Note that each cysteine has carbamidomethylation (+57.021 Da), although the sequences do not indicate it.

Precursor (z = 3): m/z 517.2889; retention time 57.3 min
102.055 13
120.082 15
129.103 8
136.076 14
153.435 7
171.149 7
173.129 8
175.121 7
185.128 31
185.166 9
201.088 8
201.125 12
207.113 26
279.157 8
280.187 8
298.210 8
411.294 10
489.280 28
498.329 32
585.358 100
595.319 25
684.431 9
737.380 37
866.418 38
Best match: NLR[+10.0083]DIDEVSSLLR[+10.0083] [0.99]
Elemental formula: C52[13C]12H112N12[15N]8O23
Calculated monoisotopic mass: 1548.8375 Da
Matched intensity: 64%
Bonds covered: 7 of 12
Protein match: T-complex protein 1 subunit theta (CCT8, P50990)
Location: 153-165
Neutral mass: 1548.845 Da
Fragment assignments: imm E = 102.055 | int(SL-CO) = 173.129 | y1 = 185.128 | int(SL) = 201.125 | y2 = 298.210 | y3 = 411.294 | y4 = 498.329 | y5 = 585.358 | y6 = 684.431 | b6 = 737.380 | b7 = 866.418

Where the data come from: Experimental condition: organism: Homo sapiens; hepatitis C virus; strain: Huh7.5; material: cell lysate streptavidin pull-down; extract: biotinylated proteins, streptavidin enrichment, in-gel trypsin digest. The enzyme used for digestion was trypsin. MS2 spectra: HCD, acquired on Q Exactive.